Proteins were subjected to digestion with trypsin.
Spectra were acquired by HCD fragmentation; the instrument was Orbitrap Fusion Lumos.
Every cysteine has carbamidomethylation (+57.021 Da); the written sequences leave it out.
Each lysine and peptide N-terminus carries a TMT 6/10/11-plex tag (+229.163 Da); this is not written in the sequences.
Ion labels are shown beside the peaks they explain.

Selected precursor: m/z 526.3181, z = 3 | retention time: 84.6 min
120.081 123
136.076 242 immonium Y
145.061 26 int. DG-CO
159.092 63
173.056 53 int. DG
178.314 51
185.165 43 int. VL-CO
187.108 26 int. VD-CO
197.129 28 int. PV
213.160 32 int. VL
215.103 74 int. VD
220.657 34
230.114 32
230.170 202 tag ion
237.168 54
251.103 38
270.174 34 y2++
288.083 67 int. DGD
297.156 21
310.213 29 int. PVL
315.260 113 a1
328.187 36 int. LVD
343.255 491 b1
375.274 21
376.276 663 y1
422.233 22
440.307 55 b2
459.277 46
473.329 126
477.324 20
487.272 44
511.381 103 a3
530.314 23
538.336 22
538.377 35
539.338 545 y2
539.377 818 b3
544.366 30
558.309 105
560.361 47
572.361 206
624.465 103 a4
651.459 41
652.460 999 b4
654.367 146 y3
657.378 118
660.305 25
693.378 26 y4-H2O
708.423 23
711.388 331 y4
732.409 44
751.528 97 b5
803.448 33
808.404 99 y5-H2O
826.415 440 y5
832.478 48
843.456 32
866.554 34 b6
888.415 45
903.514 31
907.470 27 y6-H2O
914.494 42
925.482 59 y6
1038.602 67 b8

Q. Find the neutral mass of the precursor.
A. 1575.932 Da, obtained as 3 × (m/z − 1.00728).

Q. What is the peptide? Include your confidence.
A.
1) IPVLVDGDYK (confidence 0.99)

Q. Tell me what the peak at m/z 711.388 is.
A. The ion y4 gives the peak at m/z 711.388; it corresponds to the last 4 residues (GDYK), charge 1+.

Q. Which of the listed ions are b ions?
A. b1, b2, b3, b4, b5, b6 and b8.

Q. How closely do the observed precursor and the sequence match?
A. The theoretical m/z is 526.3165, which gives an error of +3.0 ppm.

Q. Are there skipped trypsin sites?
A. Missed cleavages: none.